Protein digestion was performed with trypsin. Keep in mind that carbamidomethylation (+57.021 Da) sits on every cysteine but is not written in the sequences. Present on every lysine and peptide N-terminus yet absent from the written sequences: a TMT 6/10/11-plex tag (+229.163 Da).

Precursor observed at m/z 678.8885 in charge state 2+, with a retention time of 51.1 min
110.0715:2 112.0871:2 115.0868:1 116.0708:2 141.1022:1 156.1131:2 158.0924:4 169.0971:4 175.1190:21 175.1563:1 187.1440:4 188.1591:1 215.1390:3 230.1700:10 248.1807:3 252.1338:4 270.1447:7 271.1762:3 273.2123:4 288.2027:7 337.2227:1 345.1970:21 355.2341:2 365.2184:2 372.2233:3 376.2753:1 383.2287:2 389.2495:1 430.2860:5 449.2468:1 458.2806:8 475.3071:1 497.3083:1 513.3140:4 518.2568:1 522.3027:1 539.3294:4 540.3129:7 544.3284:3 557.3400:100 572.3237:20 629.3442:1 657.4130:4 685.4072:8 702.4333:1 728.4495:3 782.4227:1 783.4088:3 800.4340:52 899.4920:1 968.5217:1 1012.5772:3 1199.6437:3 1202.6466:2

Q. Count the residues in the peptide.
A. 10 residues long.

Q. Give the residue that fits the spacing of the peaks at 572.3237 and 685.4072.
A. The peaks are 113.0835 apart, matching leucine or isoleucine (L/I) with residue mass 113.0841.

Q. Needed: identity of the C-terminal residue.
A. That is arginine (R).

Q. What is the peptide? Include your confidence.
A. DLNIDPATLR - near certain, 99%

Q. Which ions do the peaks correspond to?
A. y1 175.1190, y2 288.2027, y3 389.2495, y5 557.3400, y8 899.4920, y9 1012.5772, b1 345.1970, b2 458.2806, b3 572.3237, b4 685.4072, b5 800.4340, b7 968.5217, y1-NH3 158.0924, y2-NH3 271.1762, y3-NH3 372.2233, y5-H2O 539.3294, y5-NH3 540.3129, b5-H2O 782.4227, b5-NH3 783.4088, a2 430.2860, a3 544.3284, a4 657.4130, internal PA-CO 141.1022, internal PA 169.0971, internal TL-CO 187.1440, internal TL 215.1390, internal PAT-H2O 252.1338, internal PAT 270.1447, internal PATL 383.2287, imm. R-NH3 112.0871, cleaved tag 230.1700

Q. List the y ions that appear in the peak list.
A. y1, y2, y3, y5, y8 and y9.